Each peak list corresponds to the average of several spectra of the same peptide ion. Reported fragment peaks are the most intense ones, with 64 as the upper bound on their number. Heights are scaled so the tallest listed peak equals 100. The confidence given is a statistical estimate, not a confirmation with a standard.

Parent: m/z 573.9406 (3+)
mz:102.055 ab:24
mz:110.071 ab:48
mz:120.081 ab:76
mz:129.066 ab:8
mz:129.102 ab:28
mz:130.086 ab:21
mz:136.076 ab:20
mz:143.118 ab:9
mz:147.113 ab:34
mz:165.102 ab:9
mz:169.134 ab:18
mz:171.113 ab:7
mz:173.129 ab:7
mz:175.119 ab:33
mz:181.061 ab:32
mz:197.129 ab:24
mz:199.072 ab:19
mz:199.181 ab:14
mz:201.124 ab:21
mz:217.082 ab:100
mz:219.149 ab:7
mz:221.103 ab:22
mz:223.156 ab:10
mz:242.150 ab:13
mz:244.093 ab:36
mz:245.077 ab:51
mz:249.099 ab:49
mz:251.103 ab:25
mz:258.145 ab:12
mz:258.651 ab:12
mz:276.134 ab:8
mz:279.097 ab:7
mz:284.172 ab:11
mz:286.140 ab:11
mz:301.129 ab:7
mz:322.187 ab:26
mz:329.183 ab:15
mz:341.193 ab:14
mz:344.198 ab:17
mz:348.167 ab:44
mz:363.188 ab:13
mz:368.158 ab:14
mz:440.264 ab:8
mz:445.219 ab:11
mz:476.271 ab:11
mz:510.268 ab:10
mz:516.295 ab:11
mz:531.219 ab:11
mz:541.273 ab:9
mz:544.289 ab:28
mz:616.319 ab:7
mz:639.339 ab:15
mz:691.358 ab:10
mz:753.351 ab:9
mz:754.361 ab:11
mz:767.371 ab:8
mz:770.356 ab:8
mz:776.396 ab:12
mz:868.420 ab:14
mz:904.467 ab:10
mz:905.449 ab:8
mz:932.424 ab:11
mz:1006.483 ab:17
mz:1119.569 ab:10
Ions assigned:
* 102.055 = imm E
* 110.071 = imm H
* 129.102 = y1-H2O
* 130.086 = y1-NH3
* 136.076 = imm Y
* 147.113 = y1
* 217.082 = a2
* 244.093 = int. AGD
* 245.077 = b2
* 258.145 = y2-H2O
* 286.140 = int. GDI
* 363.188 = y3
* 368.158 = int. TEH
* 476.271 = y4
* 531.219 = int. TEHY
* 639.339 = y5
* 776.396 = y6
* 1006.483 = y8
* 1119.569 = y9
Ranking:
1. DEAGDILTEHYLSEK [99%]
Mods: none
Chemical formula: C74H114N18O29
Calculated monoisotopic mass: 1718.7999 Da
Explained intensity: 40%
Bonds covered: 8 of 14
Order not fixed by the main ion series: D1-E2, A3-I6, T8-E9, S13-E14

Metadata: Sample from Escherichia coli. The fragments were produced by HCD.